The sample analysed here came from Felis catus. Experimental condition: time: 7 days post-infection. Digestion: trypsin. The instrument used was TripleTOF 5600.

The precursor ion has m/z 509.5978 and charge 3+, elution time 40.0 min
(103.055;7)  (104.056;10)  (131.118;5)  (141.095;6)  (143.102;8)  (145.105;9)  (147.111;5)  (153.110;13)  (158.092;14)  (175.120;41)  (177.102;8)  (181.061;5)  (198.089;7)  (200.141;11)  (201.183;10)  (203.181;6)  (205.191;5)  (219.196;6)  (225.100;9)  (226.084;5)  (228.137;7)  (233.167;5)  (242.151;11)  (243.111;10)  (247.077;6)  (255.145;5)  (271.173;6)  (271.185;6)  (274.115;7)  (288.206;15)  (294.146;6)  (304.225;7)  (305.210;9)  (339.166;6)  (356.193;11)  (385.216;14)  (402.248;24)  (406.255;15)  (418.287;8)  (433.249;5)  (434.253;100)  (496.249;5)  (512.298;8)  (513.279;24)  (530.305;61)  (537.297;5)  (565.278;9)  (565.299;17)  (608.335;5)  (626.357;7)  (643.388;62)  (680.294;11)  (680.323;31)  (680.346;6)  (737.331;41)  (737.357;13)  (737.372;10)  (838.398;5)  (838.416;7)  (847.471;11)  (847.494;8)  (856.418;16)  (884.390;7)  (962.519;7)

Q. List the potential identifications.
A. [iTRAQ8plex]-EMDGFLQNLR, confident

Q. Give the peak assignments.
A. 158.092 y1-NH3 | 175.120 y1 | 200.141 int NL-CO | 228.137 int NL | 242.151 int LQ | 243.111 int QN | 247.077 int MD | 271.173 y2-NH3 | 288.206 y2 | 356.193 int LQN | 385.216 y3-NH3 | 402.248 y3 | 406.255 a1 | 434.253 b1 | 512.298 y4-H2O | 513.279 y4-NH3 | 530.305 y4 | 537.297 a2 | 565.299 b2 | 626.357 y5-NH3 | 643.388 y5 | 680.323 b3 | 737.357 b4 | 847.471 y7 | 962.519 y8